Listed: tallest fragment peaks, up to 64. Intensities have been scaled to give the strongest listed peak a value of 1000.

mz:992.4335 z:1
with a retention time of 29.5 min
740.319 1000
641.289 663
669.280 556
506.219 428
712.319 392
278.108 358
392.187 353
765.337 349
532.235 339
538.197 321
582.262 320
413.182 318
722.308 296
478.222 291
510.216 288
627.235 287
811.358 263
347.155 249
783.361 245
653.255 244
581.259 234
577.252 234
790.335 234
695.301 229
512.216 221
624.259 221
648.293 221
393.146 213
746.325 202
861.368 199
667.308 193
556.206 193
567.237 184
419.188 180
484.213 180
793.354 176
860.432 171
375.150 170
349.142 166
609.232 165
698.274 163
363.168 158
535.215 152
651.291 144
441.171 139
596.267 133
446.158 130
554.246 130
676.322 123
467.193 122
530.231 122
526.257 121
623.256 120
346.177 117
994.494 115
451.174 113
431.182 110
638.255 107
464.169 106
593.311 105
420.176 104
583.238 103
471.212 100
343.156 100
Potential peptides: {"DLYGGYAAY": "probable, 85%", "DIYGGYAAY": "unlikely, 15%"}
These differ only by I and L, which have the same mass.
Molecular formula: C47H61N9O15
Theoretical neutral mass: 991.4287 Da
Mass error: -2.5 ppm
Intensity explained: 39%
Bond coverage: 5 of 8
Peaks accounted for for the first candidate:
740.319 1000 (b7)
641.289 663 (a6)
669.280 556 (b6)
506.219 428 (b5)
712.319 392 (a7)
278.108 358 (int YGG)
392.187 353 (b3)
765.337 349 (?)
532.235 339 (?)
538.197 321 (?)
582.262 320 (?)
413.182 318 (?)
722.308 296 (b7-H2O)
478.222 291 (a5)
510.216 288 (?)
627.235 287 (?)
811.358 263 (b8)
347.155 249 (?)
783.361 245 (a8)
653.255 244 (?)
581.259 234 (?)
577.252 234 (?)
790.335 234 (?)
695.301 229 (?)
512.216 221 (?)
624.259 221 (?)
648.293 221 (?)
393.146 213 (?)
746.325 202 (?)
861.368 199 (?)
667.308 193 (?)
556.206 193 (?)
567.237 184 (?)
419.188 180 (?)
484.213 180 (?)
793.354 176 (b8-H2O)
860.432 171 (?)
375.150 170 (?)
349.142 166 (int GGYA)
609.232 165 (?)
698.274 163 (?)
363.168 158 (int GYAA)
535.215 152 (?)
651.291 144 (?)
441.171 139 (int YGGY)
596.267 133 (?)
446.158 130 (?)
554.246 130 (?)
676.322 123 (?)
467.193 122 (?)
530.231 122 (?)
526.257 121 (?)
623.256 120 (?)
346.177 117 (?)
994.494 115 (?)
451.174 113 (?)
431.182 110 (b4-H2O)
638.255 107 (?)
464.169 106 (?)
593.311 105 (?)
420.176 104 (?)
583.238 103 (?)
471.212 100 (?)
343.156 100 (?)

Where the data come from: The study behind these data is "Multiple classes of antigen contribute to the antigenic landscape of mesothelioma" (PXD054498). The sample was taken from Homo sapiens. Conditions of this sample: material: pleural effusion cells; clinical group: epithelioid malignant pleural mesothelioma; extract: HLA class I peptides (W6/32 immunoprecipitation). These are peptides measured without any protease digest. What were the spectra measured on? Bruker Daltonics timsTOF series.